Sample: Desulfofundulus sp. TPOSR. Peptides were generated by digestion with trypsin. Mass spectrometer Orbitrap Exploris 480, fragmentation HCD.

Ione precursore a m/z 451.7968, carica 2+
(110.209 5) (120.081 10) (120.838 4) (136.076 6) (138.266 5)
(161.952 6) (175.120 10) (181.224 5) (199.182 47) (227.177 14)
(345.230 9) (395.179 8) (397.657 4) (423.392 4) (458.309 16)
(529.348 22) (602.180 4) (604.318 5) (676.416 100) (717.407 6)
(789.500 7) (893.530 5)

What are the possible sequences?
LIFALGIR (prob. 99%)

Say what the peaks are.
y1 = 175.120, y3 = 345.230, y4 = 458.309, y5 = 529.348, y6 = 676.416, y7 = 789.500, b2 = 227.177, a2 = 199.182, F immonium = 120.081

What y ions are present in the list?
y1, y3, y4, y5, y6 and y7.